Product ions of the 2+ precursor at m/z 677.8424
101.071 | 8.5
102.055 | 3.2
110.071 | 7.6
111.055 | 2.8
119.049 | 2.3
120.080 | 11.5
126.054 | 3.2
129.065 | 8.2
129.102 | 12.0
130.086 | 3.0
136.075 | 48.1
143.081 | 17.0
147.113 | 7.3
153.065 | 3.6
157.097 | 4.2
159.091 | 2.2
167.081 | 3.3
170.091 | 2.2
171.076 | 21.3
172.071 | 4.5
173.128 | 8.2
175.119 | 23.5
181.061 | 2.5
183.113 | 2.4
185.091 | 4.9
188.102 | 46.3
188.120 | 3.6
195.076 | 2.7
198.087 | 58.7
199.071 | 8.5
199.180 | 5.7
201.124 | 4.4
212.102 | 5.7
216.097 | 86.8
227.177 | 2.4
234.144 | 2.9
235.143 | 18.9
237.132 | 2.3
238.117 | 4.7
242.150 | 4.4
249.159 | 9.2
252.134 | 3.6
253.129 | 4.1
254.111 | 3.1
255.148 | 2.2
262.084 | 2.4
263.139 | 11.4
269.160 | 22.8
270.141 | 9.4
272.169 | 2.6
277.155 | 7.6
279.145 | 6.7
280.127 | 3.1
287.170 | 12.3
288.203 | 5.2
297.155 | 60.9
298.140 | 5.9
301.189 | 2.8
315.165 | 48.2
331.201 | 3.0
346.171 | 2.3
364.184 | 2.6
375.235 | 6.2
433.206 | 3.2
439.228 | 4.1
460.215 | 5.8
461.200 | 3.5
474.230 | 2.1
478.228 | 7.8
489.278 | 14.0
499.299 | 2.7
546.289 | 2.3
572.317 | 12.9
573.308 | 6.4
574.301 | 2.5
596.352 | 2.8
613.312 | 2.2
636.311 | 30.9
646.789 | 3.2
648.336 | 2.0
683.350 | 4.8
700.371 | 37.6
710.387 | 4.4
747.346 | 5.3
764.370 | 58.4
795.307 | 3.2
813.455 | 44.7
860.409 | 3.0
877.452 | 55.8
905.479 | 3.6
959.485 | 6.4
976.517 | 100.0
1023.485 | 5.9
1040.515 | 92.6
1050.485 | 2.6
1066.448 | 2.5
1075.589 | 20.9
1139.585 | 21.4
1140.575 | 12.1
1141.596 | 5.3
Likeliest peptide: NTVYLQM[+15.9949]NSLR
Confidence: 99%
Bond coverage: 9 of 10
Source protein: Immunoglobulin alpha-2 heavy chain (P0DOX2)
Species: Homo sapiens
Fragment matches: 101.071 imm. Q | 136.075 imm. Y | 173.128 internal-TV-CO | 175.119 y1 | 183.113 internal-TV-H2O | 188.102 a2 | 198.087 b2-H2O | 199.071 b2-NH3 | 201.124 internal-TV | 216.097 b2 | 235.143 internal-VY-CO | 242.150 internal-LQ | 249.159 internal-YL-CO | 262.084 internal-M[+15.9949]N | 263.139 internal-VY | 277.155 internal-YL | 287.170 a3 | 288.203 y2 | 297.155 b3-H2O | 298.140 b3-NH3 | 315.165 b3 | 364.184 internal-TVY | 375.235 y3 | 439.228 y7++ | 460.215 b4-H2O | 461.200 b4-NH3 | 478.228 b4 | 489.278 y4 | 572.317 y5-CH4SO | 636.311 y5 | 700.371 y6-CH4SO | 747.346 y6-NH3 | 764.370 y6 | 813.455 y7-CH4SO | 877.452 y7 | 976.517 y8-CH4SO | 1023.485 y8-NH3 | 1040.515 y8 | 1075.589 y9-CH4SO | 1139.585 y9

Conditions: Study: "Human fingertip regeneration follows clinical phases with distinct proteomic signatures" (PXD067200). The sample is from Homo sapiens. Digestion protease: trypsin. Which instrument? Q Exactive HF.